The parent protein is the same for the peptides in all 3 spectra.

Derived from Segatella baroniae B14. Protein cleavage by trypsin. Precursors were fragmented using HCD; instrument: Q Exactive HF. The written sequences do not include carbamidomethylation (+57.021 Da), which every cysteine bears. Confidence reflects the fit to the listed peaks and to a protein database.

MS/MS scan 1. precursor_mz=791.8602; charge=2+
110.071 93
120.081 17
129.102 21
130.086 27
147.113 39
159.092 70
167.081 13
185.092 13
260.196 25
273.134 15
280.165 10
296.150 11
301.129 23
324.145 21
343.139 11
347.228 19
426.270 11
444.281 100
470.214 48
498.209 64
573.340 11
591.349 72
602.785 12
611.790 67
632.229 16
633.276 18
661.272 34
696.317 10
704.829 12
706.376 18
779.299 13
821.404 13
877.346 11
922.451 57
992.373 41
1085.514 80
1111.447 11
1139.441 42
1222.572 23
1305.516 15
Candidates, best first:
- SSWHYTDDFPSIK	near certain
Interpreted peaks:
110.071 93 immonium H
120.081 17 immonium F
129.102 21 y1-H2O
130.086 27 y1-NH3
147.113 39 y1
159.092 70 immonium W
167.081 13 int. PS-H2O
185.092 13 int. PS
260.196 25 y2
273.134 15 int. HY-CO
280.165 10 ?
296.150 11 int. WH-CO
301.129 23 int. HY
324.145 21 int. WH
343.139 11 b3-H2O
347.228 19 y3
426.270 11 y4-H2O
444.281 100 y4
470.214 48 a4
498.209 64 b4
573.340 11 y5-H2O
591.349 72 y5
602.785 12 y10-H2O^2+
611.790 67 y10^2+
632.229 16 ?
633.276 18 a5
661.272 34 b5
696.317 10 y11-NH3^2+
704.829 12 y11^2+
706.376 18 y6
779.299 13 ?
821.404 13 y7
877.346 11 b7
922.451 57 y8
992.373 41 b8
1085.514 80 y9
1111.447 11 a9
1139.441 42 b9
1222.572 23 y10
1305.516 15 b11-H2O

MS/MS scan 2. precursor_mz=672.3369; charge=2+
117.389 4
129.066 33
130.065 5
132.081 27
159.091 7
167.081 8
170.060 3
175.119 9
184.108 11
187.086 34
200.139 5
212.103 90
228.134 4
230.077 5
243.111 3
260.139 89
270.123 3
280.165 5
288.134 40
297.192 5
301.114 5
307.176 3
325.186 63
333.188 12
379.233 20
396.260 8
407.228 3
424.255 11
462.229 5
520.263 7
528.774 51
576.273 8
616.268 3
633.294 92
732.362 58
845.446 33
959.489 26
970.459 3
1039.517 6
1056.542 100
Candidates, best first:
- TWPNLVGNESAR	near certain
Interpreted peaks:
117.389 4 ?
129.066 33 ?
130.065 5 ?
132.081 27 ?
159.091 7 immonium W
167.081 8 ?
170.060 3 ?
175.119 9 y1
184.108 11 int. PN-CO
187.086 34 ?
200.139 5 int. NL-CO
212.103 90 int. PN
228.134 4 int. NL
230.077 5 ?
243.111 3 ?
260.139 89 a2
270.123 3 b2-H2O
280.165 5 ?
288.134 40 b2
297.192 5 ?
301.114 5 int. GNE
307.176 3 ?
325.186 63 int. PNL
333.188 12 y3
379.233 20 ?
396.260 8 ?
407.228 3 ?
424.255 11 int. PNLV
462.229 5 y4
520.263 7 y10-NH3^2+
528.774 51 y10^2+
576.273 8 y5
616.268 3 y6-NH3
633.294 92 y6
732.362 58 y7
845.446 33 y8
959.489 26 y9
970.459 3 ?
1039.517 6 y10-NH3
1056.542 100 y10

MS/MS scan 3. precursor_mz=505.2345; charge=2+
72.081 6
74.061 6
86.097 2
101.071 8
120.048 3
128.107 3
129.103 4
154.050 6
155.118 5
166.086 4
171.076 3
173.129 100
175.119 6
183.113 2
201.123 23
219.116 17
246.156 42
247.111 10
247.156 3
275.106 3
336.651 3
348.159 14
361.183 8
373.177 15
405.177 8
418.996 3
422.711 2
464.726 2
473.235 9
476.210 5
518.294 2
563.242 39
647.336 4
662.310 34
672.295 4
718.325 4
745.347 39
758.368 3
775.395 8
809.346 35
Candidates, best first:
- TVM[Oxidation]VSDDAR	near certain
Interpreted peaks:
72.081 6 immonium V
74.061 6 a1
86.097 2 ?
101.071 8 ?
120.048 3 ?
128.107 3 ?
129.103 4 ?
154.050 6 ?
155.118 5 ?
166.086 4 ?
171.076 3 ?
173.129 100 a2
175.119 6 y1
183.113 2 b2-H2O
201.123 23 b2
219.116 17 int. VM[Oxidation]-CO
246.156 42 y2
247.111 10 int. VM[Oxidation]
247.156 3 ?
275.106 3 ?
336.651 3 ?
348.159 14 b3
361.183 8 y3
373.177 15 y7-CH4SO^2+
405.177 8 y7^2+
418.996 3 ?
422.711 2 ?
464.726 2 ?
473.235 9 precursor-CH4SO^2+
476.210 5 y4
518.294 2 ?
563.242 39 y5
647.336 4 ?
662.310 34 y6
672.295 4 ?
718.325 4 ?
745.347 39 y7-CH4SO
758.368 3 ?
775.395 8 ?
809.346 35 y7

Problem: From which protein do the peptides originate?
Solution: Alpha-glucosidase (susB, D8DXY7).

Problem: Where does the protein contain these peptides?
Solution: TVMVSDDAR (276-284), SSWHYTDDFPSIK (324-336), TWPNLVGNESAR (503-514).

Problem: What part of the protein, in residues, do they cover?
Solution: Residues covered: 34; residues in the protein: 710; coverage: 5%.